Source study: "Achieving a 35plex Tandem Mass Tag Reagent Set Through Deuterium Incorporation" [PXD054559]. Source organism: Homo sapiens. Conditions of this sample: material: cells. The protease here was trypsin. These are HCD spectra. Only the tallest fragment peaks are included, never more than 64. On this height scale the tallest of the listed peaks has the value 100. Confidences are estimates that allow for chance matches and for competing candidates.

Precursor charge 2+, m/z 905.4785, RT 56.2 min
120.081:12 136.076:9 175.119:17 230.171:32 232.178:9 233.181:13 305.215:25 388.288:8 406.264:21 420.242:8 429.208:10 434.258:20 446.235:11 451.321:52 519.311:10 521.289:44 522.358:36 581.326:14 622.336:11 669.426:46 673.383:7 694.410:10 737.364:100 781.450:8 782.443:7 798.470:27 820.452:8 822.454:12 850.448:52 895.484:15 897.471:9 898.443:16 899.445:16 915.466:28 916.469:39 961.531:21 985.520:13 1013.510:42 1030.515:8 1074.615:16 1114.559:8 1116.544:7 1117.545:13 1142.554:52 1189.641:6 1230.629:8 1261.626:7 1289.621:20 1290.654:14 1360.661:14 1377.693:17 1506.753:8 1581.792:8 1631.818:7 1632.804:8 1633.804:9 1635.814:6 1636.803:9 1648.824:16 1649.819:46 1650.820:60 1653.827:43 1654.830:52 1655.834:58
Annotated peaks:
120.081  Imm-F
175.119  y1
305.215  whole tag
406.264  a1
429.208  y4-NH3
434.258  b1
446.235  y4
581.326  b2
694.410  b3
895.484  b5
898.443  y9-NH3
899.445  y9-NH3 iso1
915.466  y9
1116.544  y11
Peptide: (+304.21)-EFLSNPPAGFPSSR
Match confidence: very high
Chemical formula: C76[13C]7H125N19[15N]2O24
Theoretical neutral mass: 1808.9382 Da
Precursor error: +2.4 ppm
Explained intensity: 16%
Cleavages seen: 6 of 13
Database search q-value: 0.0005
Source protein: Separin (ESPL1, Q14674)
Protein positions: 28-41